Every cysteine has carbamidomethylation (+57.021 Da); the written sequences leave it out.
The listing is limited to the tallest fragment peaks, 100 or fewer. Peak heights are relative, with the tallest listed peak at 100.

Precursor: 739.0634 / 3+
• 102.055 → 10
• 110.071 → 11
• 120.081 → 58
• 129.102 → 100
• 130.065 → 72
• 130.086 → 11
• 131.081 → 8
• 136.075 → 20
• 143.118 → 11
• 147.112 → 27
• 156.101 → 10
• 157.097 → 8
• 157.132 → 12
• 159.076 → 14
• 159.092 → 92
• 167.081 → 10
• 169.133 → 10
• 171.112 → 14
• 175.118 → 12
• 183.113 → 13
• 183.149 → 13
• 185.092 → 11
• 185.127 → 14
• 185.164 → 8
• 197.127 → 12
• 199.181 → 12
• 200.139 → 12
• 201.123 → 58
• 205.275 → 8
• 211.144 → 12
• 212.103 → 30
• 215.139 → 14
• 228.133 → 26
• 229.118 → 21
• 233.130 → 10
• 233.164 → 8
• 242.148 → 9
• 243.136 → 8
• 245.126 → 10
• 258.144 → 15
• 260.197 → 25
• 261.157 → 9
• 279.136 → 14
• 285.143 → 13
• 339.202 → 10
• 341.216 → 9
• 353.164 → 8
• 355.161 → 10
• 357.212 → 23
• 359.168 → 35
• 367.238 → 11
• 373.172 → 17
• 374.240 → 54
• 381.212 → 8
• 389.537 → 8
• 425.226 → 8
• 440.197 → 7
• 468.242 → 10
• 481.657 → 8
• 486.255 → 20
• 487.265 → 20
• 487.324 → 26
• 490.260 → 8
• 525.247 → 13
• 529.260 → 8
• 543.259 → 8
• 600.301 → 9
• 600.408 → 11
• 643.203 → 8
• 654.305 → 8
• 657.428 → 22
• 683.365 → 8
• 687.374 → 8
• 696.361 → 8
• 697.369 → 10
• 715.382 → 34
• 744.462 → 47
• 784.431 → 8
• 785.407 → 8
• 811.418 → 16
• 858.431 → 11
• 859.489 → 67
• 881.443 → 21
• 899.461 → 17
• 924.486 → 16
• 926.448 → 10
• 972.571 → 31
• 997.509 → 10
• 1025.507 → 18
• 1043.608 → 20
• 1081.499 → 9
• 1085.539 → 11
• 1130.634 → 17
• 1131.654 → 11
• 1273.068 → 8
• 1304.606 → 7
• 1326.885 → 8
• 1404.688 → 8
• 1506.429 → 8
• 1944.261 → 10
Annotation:
120.081 → imm(F)
129.102 → y1-H2O
130.086 → y1-NH3
131.081 → internal SA-CO
143.118 → internal GL-CO
147.112 → y1
157.097 → internal PS-CO
157.132 → internal AL-CO
159.076 → internal SA
159.092 → imm(W)
167.081 → internal PS-H2O
171.112 → internal GL
185.092 → internal PS
185.127 → internal AL
200.139 → internal LN-CO
201.123 → a2
212.103 → internal PN
228.133 → internal LN
229.118 → b2
245.126 → internal FP
258.144 → internal SGL
260.197 → y2
339.202 → b3-H2O
341.216 → internal LLN
357.212 → b3
359.168 → internal PNF
373.172 → internal LDSG
374.240 → y3
487.265 → internal KPNF
487.324 → y4
543.259 → internal PNFPS
600.408 → y5
657.428 → y6
697.369 → b6-H2O
715.382 → b6
744.462 → y7
859.489 → y8
881.443 → b8-H2O
899.461 → b8
972.571 → y9
1043.608 → y10
1085.539 → b9
1130.634 → y11
Suggested sequence: DIKPNFPSWSALDSGLLNLK 0.99
Mods: none
Calculated monoisotopic mass: 2214.1685 Da
Precursor error: -0.0 ppm
Bonds covered: 15 of 19
Neutral mass: 2214.168 Da
Order taken from the database: D1-I2, P4-F6, P7-S8

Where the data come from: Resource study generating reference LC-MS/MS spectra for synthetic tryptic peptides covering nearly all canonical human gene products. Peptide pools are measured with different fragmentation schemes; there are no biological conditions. Sample details: run type: standard. The experiment used HCD for fragmentation. Origin: chemical peptide synthesis.